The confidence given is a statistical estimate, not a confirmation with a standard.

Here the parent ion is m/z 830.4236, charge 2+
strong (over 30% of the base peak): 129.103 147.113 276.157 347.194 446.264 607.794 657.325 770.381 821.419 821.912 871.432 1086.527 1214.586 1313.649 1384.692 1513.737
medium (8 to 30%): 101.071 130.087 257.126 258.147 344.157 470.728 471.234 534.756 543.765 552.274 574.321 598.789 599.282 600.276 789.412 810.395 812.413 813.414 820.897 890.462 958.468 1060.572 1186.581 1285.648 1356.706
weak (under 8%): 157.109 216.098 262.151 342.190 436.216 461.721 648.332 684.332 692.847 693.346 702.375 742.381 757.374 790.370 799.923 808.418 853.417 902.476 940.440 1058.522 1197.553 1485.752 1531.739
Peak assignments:
y1 +K 147.113
y2 +E 276.157
y3 +A 347.194
y4 +V 446.264
y5 +Q 574.321
y6 +Q 702.375
y7 +S 789.412
y8 +T 890.462
y10 +GL 1060.572
b3 +RAN 342.190
b4 +E 471.234
b5 +E 600.276
b7 +GL 770.381
b8 +T 871.432
b8^2 436.216
b9 +S 958.468
b10 +Q 1086.527
b10^2 543.765
b11 +Q 1214.586
b11^2 607.794
b12 +V 1313.649
b12^2 657.325
b13 +A 1384.692
b13^2 692.847
b14 +E 1513.737
b14^2 757.374
y1-H2O 129.103
y1-NH3 130.087
y2-H2O 258.147
b8-H2O 853.417
b9-H2O 940.440
b9-H2O^2 470.728
b10-H2O^2 534.756
b11-NH3 1197.553
b11-H2O^2 598.789
b11-NH3^2 599.282
b12-H2O^2 648.332
b13-NH3^2 684.332
a10 1058.522
a11 1186.581
a12 1285.648
p-H2O^2 821.419
p-NH3^2 821.912
SQ internal 216.098
QQ internal 257.126
SQQ internal 344.157
immonium Q 101.071
b13^2 13C 693.346
Top candidate: RANEEGLTSQQVAEK (confidence 99%)
Explained intensity: 89%
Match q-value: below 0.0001
Protein's organism: Nitratidesulfovibrio vulgaris
Precursor neutral mass: 1658.833 Da

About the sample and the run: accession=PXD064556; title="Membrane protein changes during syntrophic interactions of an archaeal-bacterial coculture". The study covers Nitratidesulfovibrio vulgaris str. Hildenborough and Methanococcus maripaludis S2. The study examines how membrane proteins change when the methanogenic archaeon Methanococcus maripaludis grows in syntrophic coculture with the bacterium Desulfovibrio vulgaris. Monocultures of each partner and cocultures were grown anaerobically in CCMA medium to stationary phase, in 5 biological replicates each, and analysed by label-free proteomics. Digested with trypsin. Setup: Orbitrap Exploris 480, HCD.